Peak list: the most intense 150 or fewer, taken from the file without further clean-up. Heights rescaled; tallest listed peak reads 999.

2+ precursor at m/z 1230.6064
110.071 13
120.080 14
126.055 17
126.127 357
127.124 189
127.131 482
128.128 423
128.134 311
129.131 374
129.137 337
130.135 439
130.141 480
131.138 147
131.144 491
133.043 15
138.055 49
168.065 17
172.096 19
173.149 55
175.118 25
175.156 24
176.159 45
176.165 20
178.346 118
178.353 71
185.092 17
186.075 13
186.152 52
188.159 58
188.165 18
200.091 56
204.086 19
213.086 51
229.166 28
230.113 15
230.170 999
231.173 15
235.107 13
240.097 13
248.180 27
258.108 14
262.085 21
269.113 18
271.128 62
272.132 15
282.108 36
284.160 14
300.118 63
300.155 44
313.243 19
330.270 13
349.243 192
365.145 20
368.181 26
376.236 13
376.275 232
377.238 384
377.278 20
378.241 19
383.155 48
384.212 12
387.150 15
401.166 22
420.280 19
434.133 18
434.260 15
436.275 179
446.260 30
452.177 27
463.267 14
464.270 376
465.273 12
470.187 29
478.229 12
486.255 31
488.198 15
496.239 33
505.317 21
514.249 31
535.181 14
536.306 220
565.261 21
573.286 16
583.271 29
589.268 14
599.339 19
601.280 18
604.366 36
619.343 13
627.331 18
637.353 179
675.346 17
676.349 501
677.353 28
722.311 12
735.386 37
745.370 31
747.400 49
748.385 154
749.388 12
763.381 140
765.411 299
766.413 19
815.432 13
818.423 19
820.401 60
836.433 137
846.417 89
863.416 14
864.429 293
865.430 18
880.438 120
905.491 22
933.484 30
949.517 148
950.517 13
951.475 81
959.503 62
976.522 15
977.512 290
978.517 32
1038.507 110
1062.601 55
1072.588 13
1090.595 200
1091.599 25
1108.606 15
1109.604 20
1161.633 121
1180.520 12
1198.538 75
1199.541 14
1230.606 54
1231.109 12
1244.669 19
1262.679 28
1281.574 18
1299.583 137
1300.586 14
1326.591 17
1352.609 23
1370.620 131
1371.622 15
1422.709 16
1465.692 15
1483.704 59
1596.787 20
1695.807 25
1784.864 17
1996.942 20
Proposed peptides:
- [TMT6plex]-FSPDSTLLATC[Carbamidomethyl]SADQTC[Carbamidomethyl]K[TMT6plex] - almost certain
Modified residues: a TMT 6/10/11-plex tag on the N-terminus, carbamidomethylation on C11, carbamidomethylation on C17 and a TMT 6/10/11-plex tag on K18
Calculated monoisotopic mass: 2459.2078 Da
Error: -3.9 ppm
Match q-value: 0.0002
Measured neutral mass: 2459.198 Da
Stretches of unproven order: P3-D4
Peak annotations: imm F = 120.08; tag reporter = 126.13; tag reporter = 127.12; tag reporter = 127.13; tag reporter = 128.13; tag reporter = 128.13; tag reporter = 129.13; tag reporter = 129.14; tag reporter = 130.14; tag reporter = 130.14; tag reporter = 131.14; tag reporter = 131.14; imm C(cam) = 133.04; SP internal = 185.09; PD internal = 213.09; QT internal = 230.11; cleaved tag = 230.17; cleaved tag 13C = 231.17; TC[Carbamidomethyl] internal = 262.09; SPD-H2O internal = 282.11; SPD internal = 300.12; a1+ = 349.24; y1+ = 376.28; b1+ = 377.24; y1+ 13C = 377.28; b1+ 13C = 378.24; SPDS internal = 387.15; PDST internal = 401.17; C[Carbamidomethyl]SAD internal = 434.13; a2+ = 436.28; b2-H2O+ = 446.26; b2+ = 464.27; b2+ 13C = 465.27; PDSTL internal = 514.25; y2+ = 536.31; y3-H2O+ = 619.34; PDSTLL internal = 627.33; y3+ = 637.35; b4+ = 676.35; b4+ 13C = 677.35; a5+ = 735.39; b5-H2O+ = 745.37; y4-H2O+ = 747.40; y4-NH3+ = 748.39; y4-NH3+ 13C = 749.39; b5+ = 763.38; y4+ = 765.41; y4+ 13C = 766.41; a6+ = 836.43; b6-H2O+ = 846.42; y5-NH3+ = 863.42; b6+ = 864.43; b6+ 13C = 865.43; y5+ = 880.44; a7+ = 949.52; a7+ 13C = 950.52; y6+ = 951.48; b7-H2O+ = 959.50; b7+ = 977.51; b7+ 13C = 978.52; y7+ = 1038.51; a8+ = 1062.60; b8-H2O+ = 1072.59; b8+ = 1090.60; b8+ 13C = 1091.60; b9+ = 1161.63; y8-H2O+ = 1180.52; y8+ = 1198.54; y8+ 13C = 1199.54; precursor++ = 1230.61; precursor++ 13C = 1231.11; b10-H2O+ = 1244.67; b10+ = 1262.68; y9-H2O+ = 1281.57; y9+ = 1299.58; y9+ 13C = 1300.59; y10-H2O+ = 1352.61; y10+ = 1370.62; y10+ 13C = 1371.62; b11+ = 1422.71; y11-H2O+ = 1465.69; y11+ = 1483.70; y12+ = 1596.79; b14+ = 1695.81; y14+ = 1784.86; y16+ = 1996.94

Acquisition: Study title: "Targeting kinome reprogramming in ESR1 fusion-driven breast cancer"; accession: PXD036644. The study covers Homo sapiens and Mus musculus. Experimental condition: material: patient-derived xenograft tumor; clinical group: ER-positive breast cancer; fraction: 05. Proteins were proteolysed with trypsin. Instrument used: LTQ Orbitrap. Fragmentation used: HCD.